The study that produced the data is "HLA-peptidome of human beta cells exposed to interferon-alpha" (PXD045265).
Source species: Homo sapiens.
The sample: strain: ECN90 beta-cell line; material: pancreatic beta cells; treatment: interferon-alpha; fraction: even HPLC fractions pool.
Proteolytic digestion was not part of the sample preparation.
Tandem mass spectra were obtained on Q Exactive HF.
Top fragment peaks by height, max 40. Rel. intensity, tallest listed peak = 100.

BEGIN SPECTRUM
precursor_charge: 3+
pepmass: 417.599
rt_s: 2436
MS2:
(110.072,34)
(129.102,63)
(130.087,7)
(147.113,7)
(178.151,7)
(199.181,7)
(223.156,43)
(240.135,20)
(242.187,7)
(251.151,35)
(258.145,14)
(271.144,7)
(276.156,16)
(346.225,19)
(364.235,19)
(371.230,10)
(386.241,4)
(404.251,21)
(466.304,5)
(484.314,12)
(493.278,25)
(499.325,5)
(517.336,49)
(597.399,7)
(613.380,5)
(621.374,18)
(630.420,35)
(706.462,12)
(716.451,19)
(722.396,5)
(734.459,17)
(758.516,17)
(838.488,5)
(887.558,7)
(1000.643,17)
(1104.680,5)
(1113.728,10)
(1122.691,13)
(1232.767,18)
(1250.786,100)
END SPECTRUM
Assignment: HILEKLLKEK, probability 99%
Modifications: none | Theoretical neutral mass: 1249.7758 Da | Share of listed intensity explained: 87% | Precursor neutral mass: 1249.775 Da | Residues the ladder does not order: none
Fragment annotation:
1250.786: parent
129.102: y1-H2O
517.336: y4
223.156: a2
251.151: b2
630.420: y5
110.072: imm. H
493.278: b4
404.251: y3
364.235: b3
346.225: b3-H2O
716.451: b6-H2O
621.374: b5
734.459: b6
758.516: y6
1000.643: y8
276.156: y2
258.145: y2-H2O
484.314: int. ILEK
706.462: a6
371.230: int. LEK
1113.728: y9
242.187: int. KL
130.087: y1-NH3
147.113: y1
887.558: y7
1104.680: b9
499.325: y4-H2O
386.241: y3-H2O